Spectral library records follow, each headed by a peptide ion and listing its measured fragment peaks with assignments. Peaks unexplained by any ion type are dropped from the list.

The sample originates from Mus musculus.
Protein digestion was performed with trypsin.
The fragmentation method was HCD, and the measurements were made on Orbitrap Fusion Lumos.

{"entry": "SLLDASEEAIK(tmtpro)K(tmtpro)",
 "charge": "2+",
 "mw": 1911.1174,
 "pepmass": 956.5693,
 "mz": [173.128,201.123,305.214,429.235,451.320,663.415,706.934,742.454,799.971,856.512,883.622,947.568,996.701,1067.743,1196.791,1325.824,1412.867,1461.807],
 "y": [76,63,55,27,100,15,19,84,34,28,81,15,40,42,26,15,33,29],
 "ion": ["a2","b2","intact tag","b4","y1","y6^2+","y7^2+","y8^2+","y9^2+","y10^2+","y2","p-18^2+","y3","y4","y5","y6","y7","b11"]}
Confidence in the match: 0.99

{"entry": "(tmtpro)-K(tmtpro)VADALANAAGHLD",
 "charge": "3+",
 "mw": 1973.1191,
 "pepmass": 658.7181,
 "mz": [110.071,167.093,195.088,223.156,251.151,266.125,305.215,308.172,369.263,384.188,418.797,441.210,511.829,547.348,603.890,639.409,696.431,731.949,758.956,767.468,787.461,795.979,796.480],
 "y": [100,18,18,9,15,7,9,7,6,17,6,10,35,39,44,41,55,43,5,23,9,30,39],
 "ion": ["imm. H","int GH-28","int GH","int HL-28","int HL","int AGH","intact tag","int GHL","b1^2+","y3","b2^2+","y4","b4^2+","b5^2+","b6^2+","b7^2+","b8^2+","b9^2+","b10-17^2+","b10^2+","b11-17^2+","b11^2+","b11^2+ isotope"]}
Confidence in the match: 0.99

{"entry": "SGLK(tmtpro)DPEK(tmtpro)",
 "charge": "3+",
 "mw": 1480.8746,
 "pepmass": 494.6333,
 "mz": [117.066,145.061,199.108,227.103,258.145,305.215,330.206,339.212,451.321,546.394,548.337,562.353,580.364,603.416,612.877,661.423,677.417,690.449,718.444,792.444,805.475],
 "y": [6,10,19,10,9,56,7,51,89,5,53,20,73,12,12,15,100,20,11,10,36],
 "ion": ["a2","b2","int PE-28","int PE","b3","intact tag","y3-18^2+","y3^2+","y1","int LK(tmtpro)","int K(tmtpro)D","y2-18","y2","int GLK(tmtpro)","y5^2+","int LK(tmtpro)D","y3","b4","int GLK(tmtpro)D","y4","b5"]}
Confidence in the match: 0.99

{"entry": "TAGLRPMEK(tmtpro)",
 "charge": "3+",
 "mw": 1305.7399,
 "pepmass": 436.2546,
 "mz": [102.055,112.087,145.097,173.092,305.215,327.214,398.252,404.732,451.320,482.782,539.324,562.353,567.836,580.363,603.354,711.404,808.457],
 "y": [5,5,100,22,12,16,6,5,14,4,5,5,61,7,24,5,18],
 "ion": ["imm. E","imm. R-17","a2","b2","intact tag","int GLR","int AGLR","y4^2+","y1","y5^2+","y6^2+","y2-18","y7^2+","y2","y8^2+","y3","y4"]}
Confidence in the match: 0.99